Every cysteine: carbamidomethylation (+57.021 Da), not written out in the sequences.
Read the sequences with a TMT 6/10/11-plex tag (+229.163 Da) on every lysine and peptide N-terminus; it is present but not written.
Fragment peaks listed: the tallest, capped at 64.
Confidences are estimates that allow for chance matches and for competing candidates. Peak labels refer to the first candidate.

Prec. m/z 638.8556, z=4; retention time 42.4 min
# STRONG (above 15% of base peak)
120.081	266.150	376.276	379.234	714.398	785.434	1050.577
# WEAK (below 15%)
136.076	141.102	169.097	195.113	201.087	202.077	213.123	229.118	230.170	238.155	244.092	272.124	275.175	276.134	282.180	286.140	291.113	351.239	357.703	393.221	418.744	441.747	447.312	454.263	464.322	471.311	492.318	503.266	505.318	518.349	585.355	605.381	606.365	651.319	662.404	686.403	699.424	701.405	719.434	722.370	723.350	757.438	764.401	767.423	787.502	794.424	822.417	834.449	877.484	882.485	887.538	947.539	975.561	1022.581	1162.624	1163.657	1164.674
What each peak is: immonium F = 120.081 | immonium Y = 136.076 | whole tag = 230.170 | y1 = 376.276 | b3 = 503.266 | y2 = 505.318 | y3 = 606.365 | y10-NH3 2+ = 686.403 | b5 = 723.350 | a6 = 794.424 | b6 = 822.417 | y6 = 887.538
Likeliest peptide: SADYGVVGDAFQIIPALTEK
P(correct): 90%
Monoisotopic mass: 2551.3940 Da
Mass error: -0.3 ppm
Intensity explained: 19%
Bond coverage: 7 of 19
Neutral mass: 2551.393 Da
Order not fixed by the main ion series: S1-D3, Y4-G5, V7-I14, P15-L17

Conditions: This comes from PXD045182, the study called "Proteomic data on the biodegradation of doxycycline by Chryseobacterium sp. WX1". Taxonomy: Chryseobacterium sp. P567. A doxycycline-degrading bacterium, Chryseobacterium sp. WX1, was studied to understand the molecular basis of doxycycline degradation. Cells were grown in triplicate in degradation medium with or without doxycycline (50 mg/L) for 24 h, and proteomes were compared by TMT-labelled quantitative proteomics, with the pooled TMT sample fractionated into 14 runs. Sample details: strain: WX1; material: cells; time: 24 h; medium: doxycycline degradation medium. Digestion enzyme: trypsin. Run on Orbitrap Exploris 480, fragmented with HCD.